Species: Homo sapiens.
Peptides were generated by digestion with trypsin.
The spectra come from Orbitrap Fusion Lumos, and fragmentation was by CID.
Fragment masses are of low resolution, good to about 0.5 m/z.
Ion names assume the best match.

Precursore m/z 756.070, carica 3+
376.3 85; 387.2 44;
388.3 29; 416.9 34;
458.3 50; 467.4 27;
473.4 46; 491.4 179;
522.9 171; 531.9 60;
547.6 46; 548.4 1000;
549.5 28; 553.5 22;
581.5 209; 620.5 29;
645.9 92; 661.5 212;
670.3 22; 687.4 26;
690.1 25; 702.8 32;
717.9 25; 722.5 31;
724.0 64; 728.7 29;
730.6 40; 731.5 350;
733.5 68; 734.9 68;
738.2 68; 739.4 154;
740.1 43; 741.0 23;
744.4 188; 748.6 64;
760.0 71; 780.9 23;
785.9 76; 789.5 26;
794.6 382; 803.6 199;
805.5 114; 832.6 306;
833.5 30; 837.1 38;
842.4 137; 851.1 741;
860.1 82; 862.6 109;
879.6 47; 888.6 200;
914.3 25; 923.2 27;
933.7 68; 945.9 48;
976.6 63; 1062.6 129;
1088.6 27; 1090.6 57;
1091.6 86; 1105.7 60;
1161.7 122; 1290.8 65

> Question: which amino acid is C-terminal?
Lysine, i.e. K.

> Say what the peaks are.
ion	m/z
y(1)	376.3
y(2)	491.4
y(3)	548.4
y(4)	661.5
y(5)	748.6
y(6)	805.5
y(7)	862.6
y(8)	976.6
y(9)	1105.7
y(9)^2	553.5
y(12)^2	717.9
b(4)	620.5
b(5)	733.5
b(6)	832.6
b(7)	933.7
b(8)	1062.6
b(9)	1161.7
b(9)^2	581.5
b(10)	1290.8
b(10)^2	645.9
b(12)^2	731.5
b(13)^2	760.0
b(14)^2	803.6
b(15)^2	860.1
y(5)-18	730.6
y(9)-17	1088.6
b(14)-18^2	794.6
b(15)-18^2	851.1
b(16)^2 or y(15)-18^2	888.6
y(3) 13C	549.5
b(6) 13C	833.5

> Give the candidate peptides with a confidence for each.
(+229.16)-GADFLVTEVENGGSLGS(+27.99)K(+229.16) [highly likely, 90%]

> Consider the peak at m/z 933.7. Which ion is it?
That peak, m/z 933.7, is b(7): the first 7 residues (GADFLVT), charge 1+.

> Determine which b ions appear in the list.
b4, b5, b6, b7, b8, b9, b10, b12, b13, b14 and b15.

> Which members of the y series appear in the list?
y1, y2, y3, y4, y5, y6, y7, y8, y9 and y12.

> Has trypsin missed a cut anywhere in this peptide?
The peptide contains none.